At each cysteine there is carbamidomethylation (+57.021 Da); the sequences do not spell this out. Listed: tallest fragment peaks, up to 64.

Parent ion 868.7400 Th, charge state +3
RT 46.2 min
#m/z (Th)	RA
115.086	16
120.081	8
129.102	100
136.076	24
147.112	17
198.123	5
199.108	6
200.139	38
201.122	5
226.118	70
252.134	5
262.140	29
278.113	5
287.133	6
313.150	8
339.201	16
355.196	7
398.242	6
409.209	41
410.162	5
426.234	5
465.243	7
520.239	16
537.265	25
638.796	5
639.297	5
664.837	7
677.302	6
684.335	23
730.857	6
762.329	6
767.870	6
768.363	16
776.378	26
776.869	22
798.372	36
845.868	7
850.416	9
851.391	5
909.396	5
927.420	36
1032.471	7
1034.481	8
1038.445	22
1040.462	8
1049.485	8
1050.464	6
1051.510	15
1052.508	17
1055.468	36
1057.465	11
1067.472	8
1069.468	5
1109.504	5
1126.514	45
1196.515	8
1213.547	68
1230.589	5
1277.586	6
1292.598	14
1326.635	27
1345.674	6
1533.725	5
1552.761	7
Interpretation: KPTCTTYNSPQLSAQENFQFDK
Chance of being right: 99%
Not ruled out: -
Formula: C113H170N30O39S
Precursor mass error: +0.7 ppm
Explained intensity: 66%
Bond coverage: 11 of 21
Protein: MTOR-associated protein MEAK7 (MEAK7, Q6P9B6)
Protein positions: 384-405
Protein's organism: Homo sapiens
Fragment ions: [(120.08, "imm F"), (129.10, "y1-H2O"), (136.08, "imm Y"), (147.11, "y1"), (198.12, "int(PQ-CO)"), (199.11, "int(PT)"), (201.12, "int(LS)"), (226.12, "int(PQ)"), (262.14, "y2"), (278.11, "int(YN)"), (287.13, "int(SAQ)"), (313.15, "int(SPQ)"), (339.20, "int(PQL)"), (409.21, "y3"), (426.23, "int(SPQL)"), (520.24, "y4-NH3"), (537.27, "y4"), (684.34, "y5"), (776.38, "y13 2+"), (798.37, "y6"), (927.42, "y7"), (1034.48, "b18 2+"), (1038.45, "y8-NH3"), (1126.51, "y9"), (1196.52, "y10-NH3"), (1213.55, "y10"), (1326.64, "y11"), (1533.73, "y13-H2O")]

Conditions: Sampled organism(s): Homo sapiens. Fragmentation | HCD.